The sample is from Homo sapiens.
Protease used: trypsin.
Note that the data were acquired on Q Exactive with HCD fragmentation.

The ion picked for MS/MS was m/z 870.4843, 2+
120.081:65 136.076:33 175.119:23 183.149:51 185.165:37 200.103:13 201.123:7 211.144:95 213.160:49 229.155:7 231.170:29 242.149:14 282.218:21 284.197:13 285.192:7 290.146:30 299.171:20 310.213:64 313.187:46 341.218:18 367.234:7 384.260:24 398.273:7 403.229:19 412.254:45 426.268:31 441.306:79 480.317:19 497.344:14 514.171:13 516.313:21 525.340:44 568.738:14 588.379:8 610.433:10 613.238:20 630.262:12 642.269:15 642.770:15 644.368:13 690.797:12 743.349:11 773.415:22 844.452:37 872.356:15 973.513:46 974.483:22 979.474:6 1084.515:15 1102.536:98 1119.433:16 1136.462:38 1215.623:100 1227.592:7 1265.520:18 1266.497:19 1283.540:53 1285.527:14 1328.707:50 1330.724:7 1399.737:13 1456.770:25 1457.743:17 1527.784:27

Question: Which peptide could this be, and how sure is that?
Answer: VLAGALLEEAEQLLDR [near certain]

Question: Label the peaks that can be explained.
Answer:
- y1 +R, 175.119
- y2 +D, 290.146
- y3 +L, 403.229
- y4 +L, 516.313
- y5 +Q, 644.368
- y6 +E, 773.415
- y7 +A, 844.452
- y9 +EE, 1102.536
- y10 +L, 1215.623
- y11 +L, 1328.707
- y12 +A, 1399.737
- y13 +G, 1456.770
- y14 +A, 1527.784
- b2 +VL, 213.160
- b3 +A, 284.197
- b4 +G, 341.218
- b5 +A, 412.254
- b6 +L, 525.340
- y9-H2O, 1084.515
- a2, 185.165
- a5, 384.260
- a6, 497.344
- int. AGA, 200.103
- int. QL, 242.149
- int. LAGA, 313.187

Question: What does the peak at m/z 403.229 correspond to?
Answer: m/z 403.229 is y3: the last 3 residues (LDR), charge 1+.